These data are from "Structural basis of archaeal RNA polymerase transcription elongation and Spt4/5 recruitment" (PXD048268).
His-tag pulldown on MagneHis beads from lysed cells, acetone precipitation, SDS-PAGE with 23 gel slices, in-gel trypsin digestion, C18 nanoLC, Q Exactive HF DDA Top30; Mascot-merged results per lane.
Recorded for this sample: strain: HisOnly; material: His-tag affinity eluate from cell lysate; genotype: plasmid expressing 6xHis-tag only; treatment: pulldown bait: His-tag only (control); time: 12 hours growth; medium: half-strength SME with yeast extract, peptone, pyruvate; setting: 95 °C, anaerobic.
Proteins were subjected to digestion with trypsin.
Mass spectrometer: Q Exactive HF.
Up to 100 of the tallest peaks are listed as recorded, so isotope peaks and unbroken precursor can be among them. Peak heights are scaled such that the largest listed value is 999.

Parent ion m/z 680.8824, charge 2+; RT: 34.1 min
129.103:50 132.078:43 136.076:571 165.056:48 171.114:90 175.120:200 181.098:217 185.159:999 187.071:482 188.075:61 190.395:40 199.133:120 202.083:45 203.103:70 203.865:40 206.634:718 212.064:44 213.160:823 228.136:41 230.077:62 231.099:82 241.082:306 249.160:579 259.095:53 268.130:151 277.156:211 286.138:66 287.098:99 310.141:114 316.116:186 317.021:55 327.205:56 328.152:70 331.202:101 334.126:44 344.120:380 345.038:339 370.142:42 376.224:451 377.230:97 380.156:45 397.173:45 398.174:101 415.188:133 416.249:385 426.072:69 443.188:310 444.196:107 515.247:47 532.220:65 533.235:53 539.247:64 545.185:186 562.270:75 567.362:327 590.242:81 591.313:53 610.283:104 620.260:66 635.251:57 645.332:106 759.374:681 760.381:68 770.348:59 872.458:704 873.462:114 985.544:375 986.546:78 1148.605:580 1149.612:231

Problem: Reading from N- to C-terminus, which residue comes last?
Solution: R (arginine).

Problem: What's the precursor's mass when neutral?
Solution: 1359.750 Da, from (m/z − 1.00728) × 2.

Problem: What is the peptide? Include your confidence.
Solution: {"VIYIINNDAVAR": "99%"}

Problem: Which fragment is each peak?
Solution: b2 213.160 | y8 872.458 | y7 759.374 | y10 1148.605 | Y immonium 136.076 | b3 376.224 | int. NND 344.120 | y9 985.544 | y10 isotope 1149.612 | y1 175.120 | y8 isotope 873.462 | y6 645.332 | b3 isotope 377.230 | y9 isotope 986.546 | y7 isotope 760.381 | int. DAV 286.138

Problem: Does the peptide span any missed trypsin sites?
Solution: The peptide contains none.